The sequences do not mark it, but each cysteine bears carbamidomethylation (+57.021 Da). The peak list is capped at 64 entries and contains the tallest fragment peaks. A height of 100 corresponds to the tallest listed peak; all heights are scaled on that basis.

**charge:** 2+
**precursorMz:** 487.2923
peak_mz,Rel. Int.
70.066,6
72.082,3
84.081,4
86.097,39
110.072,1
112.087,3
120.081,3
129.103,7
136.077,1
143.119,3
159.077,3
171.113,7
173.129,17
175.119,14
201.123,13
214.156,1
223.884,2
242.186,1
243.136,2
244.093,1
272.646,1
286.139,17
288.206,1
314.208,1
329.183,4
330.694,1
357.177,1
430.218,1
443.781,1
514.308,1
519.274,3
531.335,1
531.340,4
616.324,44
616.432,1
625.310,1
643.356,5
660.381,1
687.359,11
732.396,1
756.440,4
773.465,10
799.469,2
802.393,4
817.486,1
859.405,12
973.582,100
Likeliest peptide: SLLEVTRR
Confidence: confident, 98%
Not ruled out: none
PTMs: none
Formula: C41H76N14O13
Calculated mass: 972.5716 Da
Intensity explained: 57%
Backbone bonds with an ion: 5 of 7
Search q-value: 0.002
Stretches of unproven order: V5-R7
Identified fragments: 973.58 (prec+); 86.10 (imm(L/I)); 173.13 (a(2)+); 175.12 (y(1)+); 201.12 (b(2)+); 773.47 (y(6)+); 756.44 (y(6)-NH3+); 72.08 (imm(V)); 112.09 (imm(R-NH3)); 799.47 (b(7)+); 514.31 (y(4)-NH3+); 314.21 (b(3)+); 660.38 (y(5)+); 443.78 (y(7)++); 531.34 (y(4)+); 330.69 (y(5)++)

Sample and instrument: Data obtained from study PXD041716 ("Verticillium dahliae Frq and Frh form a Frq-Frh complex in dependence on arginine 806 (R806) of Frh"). The biological material was derived from Verticillium dahliae JR2. Recorded for this sample: strain: JR2; material: mycelium; medium: simulated xylem medium; time: 2 days; extract: GFP pull-down eluate. Peptides were produced with trypsin as the protease. Spectra were acquired on Q Exactive HF. The peak lists were processed by MaxQuant, which moves fragments of known charge to their 1+ m/z.